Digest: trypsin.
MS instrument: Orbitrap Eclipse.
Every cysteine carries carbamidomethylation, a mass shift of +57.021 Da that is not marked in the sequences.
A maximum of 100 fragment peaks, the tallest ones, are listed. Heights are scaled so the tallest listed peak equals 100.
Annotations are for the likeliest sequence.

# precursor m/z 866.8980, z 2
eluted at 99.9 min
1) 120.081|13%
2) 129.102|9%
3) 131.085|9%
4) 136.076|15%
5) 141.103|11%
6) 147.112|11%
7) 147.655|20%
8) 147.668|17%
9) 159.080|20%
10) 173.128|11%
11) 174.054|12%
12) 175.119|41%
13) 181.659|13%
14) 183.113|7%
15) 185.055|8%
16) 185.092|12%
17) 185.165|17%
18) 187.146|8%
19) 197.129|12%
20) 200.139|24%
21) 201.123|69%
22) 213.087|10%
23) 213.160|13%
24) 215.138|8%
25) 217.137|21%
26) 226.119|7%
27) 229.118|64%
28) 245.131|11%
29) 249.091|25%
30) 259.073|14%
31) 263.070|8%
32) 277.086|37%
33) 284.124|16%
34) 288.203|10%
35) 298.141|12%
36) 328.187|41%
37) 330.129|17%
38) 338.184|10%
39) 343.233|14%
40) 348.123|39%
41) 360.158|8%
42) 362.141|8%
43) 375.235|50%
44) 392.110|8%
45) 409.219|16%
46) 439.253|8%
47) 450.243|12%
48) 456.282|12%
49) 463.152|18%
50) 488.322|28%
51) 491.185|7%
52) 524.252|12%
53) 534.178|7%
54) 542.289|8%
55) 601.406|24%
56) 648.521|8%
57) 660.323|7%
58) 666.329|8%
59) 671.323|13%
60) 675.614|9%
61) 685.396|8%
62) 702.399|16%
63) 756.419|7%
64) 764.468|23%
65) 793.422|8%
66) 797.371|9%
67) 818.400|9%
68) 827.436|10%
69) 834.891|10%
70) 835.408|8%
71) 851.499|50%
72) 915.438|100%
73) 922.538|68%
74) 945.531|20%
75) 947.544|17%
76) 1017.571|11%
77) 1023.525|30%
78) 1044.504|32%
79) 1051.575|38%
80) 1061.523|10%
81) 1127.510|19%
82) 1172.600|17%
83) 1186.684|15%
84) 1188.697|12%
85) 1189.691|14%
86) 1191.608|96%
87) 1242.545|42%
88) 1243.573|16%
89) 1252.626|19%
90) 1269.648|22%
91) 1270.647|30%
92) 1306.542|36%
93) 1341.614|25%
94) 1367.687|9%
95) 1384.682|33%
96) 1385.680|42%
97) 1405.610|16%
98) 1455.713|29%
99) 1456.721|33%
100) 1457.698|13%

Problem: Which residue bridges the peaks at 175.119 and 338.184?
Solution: With a residue mass of 163.063, tyrosine (Y) matches the gap of 163.065.

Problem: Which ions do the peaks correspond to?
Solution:
915.438  y7
201.123  a2
229.118  b2
1242.545  y10-CH4SO
175.119  y1
328.187  b3
1306.542  y10
1341.614  y11-CH4SO
1127.510  y9-CH4SO
409.219  y3
1405.610  y11
136.076  Imm-Y
120.081  Imm-F
671.323  y5
524.252  y4
338.184  y2
392.110  int DM[Oxidation]E
542.289  b5
362.141  int VDM[Oxidation]
491.185  int VDM[Oxidation]E

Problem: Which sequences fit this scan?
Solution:
  DLVVDM[Oxidation]EPFFDAYR, probability 99%

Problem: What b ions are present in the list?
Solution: b2, b3 and b5.

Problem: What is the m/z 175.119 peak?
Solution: The peak at m/z 175.119 is y1: the last residue (R), charge 1+.